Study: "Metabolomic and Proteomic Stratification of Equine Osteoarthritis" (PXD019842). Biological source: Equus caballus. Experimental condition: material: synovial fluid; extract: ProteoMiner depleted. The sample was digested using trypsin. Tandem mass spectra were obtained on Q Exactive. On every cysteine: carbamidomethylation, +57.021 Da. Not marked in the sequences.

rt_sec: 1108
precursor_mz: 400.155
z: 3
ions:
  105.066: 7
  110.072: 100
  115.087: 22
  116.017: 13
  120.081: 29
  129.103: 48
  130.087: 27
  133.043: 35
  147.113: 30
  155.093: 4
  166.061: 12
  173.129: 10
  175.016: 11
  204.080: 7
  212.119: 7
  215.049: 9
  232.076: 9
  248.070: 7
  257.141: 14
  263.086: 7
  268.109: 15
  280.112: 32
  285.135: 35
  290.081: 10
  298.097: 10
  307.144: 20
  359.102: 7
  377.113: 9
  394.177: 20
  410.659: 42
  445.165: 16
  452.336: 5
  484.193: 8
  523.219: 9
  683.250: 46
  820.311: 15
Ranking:
1) ACFHCESCK (99%)
Modifications: only the fixed ones
Explained intensity: 78%
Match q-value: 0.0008
Protein: LIM and SH3 domain protein 1 (LASP1, A0A3Q2HWA0)
Residues: 28-36
Taxon: Equus caballus
Precursor neutral mass: 1197.443 Da
Order not shown by the fragments: A1-C2
Peak labels: y1 = 147.113, y2 = 307.144, y3 = 394.177, y4 = 523.219, y5 = 683.250, y6 = 820.311, y6^2 = 410.659, y7^2 = 484.193, b2 = 232.076, y1-H2O = 129.103, y1-NH3 = 130.087, a2 = 204.080, internal SC = 248.070, internal FH-CO = 257.141, internal FH = 285.135, internal CE = 290.081, internal HC = 298.097, internal CES-H2O = 359.102, internal CES = 377.113, internal CFH = 445.165, H immonium = 110.072, F immonium = 120.081, C(cam) immonium = 133.043